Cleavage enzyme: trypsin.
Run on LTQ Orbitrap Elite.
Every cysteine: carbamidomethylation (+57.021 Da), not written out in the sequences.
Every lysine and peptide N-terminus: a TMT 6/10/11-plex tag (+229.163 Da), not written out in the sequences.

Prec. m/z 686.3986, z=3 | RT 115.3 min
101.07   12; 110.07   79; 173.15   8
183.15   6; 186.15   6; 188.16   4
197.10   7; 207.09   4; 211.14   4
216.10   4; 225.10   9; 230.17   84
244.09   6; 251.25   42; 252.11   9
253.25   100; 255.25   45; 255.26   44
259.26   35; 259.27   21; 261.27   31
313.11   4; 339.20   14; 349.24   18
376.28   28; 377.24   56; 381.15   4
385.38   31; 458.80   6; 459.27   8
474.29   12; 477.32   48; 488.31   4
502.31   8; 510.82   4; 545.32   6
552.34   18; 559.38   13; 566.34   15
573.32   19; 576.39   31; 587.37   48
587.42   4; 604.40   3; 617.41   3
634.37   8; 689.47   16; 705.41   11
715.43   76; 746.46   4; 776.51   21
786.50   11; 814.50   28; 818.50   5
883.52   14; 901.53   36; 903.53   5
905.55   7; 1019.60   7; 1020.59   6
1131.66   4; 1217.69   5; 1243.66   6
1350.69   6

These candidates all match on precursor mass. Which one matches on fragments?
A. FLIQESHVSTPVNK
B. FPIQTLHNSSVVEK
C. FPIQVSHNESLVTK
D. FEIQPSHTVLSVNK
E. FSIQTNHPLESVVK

Pick C, FPIQVSHNESLVTK.

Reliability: confident, 99%
Annotation: immonium Q at 101.07, immonium H at 110.07, internal-PI-CO at 183.15, internal-SH-CO at 197.10, internal-SH-H2O at 207.09, internal-PI at 211.14, internal-NE-CO at 216.10, internal-SH at 225.10, cleaved tag at 230.17, internal-NE at 244.09, internal-HN at 252.11, internal-PIQ at 339.20, a1 at 349.24, y1 at 376.28, b1 at 377.24, internal-HNE at 381.15, b2 at 474.29, y2 at 477.32, a3 at 559.38, y3 at 576.39, b3 at 587.37, y4 at 689.47, b4 at 715.43, y5 at 776.51, a5 at 786.50, b5 at 814.50, b6-H2O at 883.52, b6 at 901.53, y6 at 905.55, y7 at 1019.60, b7-H2O at 1020.59, b10-H2O at 1350.69